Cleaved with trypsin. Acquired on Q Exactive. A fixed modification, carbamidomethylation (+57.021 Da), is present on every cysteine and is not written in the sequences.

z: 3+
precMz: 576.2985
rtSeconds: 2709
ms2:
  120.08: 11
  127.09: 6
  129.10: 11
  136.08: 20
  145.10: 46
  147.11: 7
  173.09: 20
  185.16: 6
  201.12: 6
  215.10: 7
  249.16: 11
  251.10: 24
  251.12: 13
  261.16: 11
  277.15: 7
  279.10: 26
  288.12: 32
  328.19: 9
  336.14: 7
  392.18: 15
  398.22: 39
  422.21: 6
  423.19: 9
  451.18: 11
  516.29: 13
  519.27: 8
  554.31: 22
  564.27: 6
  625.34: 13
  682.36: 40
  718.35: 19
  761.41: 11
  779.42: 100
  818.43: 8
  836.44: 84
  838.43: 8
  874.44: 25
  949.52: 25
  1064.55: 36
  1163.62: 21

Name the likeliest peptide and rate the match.
TADYIVDLGPGAGVHGGK (high)

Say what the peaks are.
129.10 y1-H2O, 136.08 Y immonium, 145.10 a2, 147.11 y1, 173.09 b2, 215.10 int. VD, 249.16 int. YI-CO, 251.10 int. DY-CO, 261.16 y3, 277.15 int. YI, 279.10 int. DY, 288.12 b3, 328.19 int. IVD, 392.18 int. DYI, 398.22 y4, 423.19 a4, 451.18 b4, 519.27 int. PGAGVH, 554.31 y6, 564.27 b5, 625.34 y7, 682.36 y8, 779.42 y9, 836.44 y10, 949.52 y11, 1064.55 y12, 1163.62 y13

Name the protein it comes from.
UvrABC system protein A (uvrA, A0A0B7GW84, Treponema phagedenis), residues 568 to 585.

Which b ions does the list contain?
b2, b3, b4 and b5.

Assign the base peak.
Ion: y9. m/z: 779.42. Corresponds to the last 9 residues (PGAGVHGGK), charge 1+.

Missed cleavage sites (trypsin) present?
Zero.